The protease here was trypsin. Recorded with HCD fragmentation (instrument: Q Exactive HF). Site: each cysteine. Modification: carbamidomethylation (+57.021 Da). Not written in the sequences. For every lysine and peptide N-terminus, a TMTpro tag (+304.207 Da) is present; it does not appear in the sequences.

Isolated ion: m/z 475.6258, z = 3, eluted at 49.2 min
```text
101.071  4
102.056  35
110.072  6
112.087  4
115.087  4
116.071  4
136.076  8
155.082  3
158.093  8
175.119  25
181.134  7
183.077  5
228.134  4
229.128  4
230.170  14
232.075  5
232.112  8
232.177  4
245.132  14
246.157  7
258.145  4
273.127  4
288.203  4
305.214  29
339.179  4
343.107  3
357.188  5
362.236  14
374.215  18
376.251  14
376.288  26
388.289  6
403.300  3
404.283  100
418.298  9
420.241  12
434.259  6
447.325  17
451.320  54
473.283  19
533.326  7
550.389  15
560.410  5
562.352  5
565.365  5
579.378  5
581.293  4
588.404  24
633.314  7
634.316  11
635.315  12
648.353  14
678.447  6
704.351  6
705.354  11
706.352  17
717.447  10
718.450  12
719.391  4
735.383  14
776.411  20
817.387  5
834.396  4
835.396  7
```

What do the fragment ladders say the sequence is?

Precursor m/z 475.6258 at 3+ works out to 1423.856 Da neutral mass.

The b series is read from the N-terminus and starts from a proton (1.007):
b1 418.298: +417.291 = L/I with the terminal +304.21
b2 533.326: +115.028 = D
b3 648.353: +115.027 = D
b4 719.391: +71.038 = A
b5 776.411: +57.020 = G
From the last b ion to the whole peptide (MH+ - H2O): 630.44 = an open gap

Sequence with mass gaps: LDDAG{630.44}. I and L are not distinguished.

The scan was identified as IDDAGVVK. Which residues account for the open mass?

630.44 Da is VVK[TMTpro], whose residues add up to 630.439.
Calculated mass 1423.853 Da; observed 1423.856 Da.

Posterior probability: 99%
Peak annotations: intact tag 305.214, b1 418.298, y1 451.320, b2 533.326, y2 550.389, b3 648.353, b4 719.391, b5 776.411
Apparently also in the isolation window: VALEACVQAR/3 at m/z 474.27, with y1 175.119, y2 246.157, y3 374.215, y4 473.283, b3 588.404, y5 633.314, y6 704.351, b4 717.447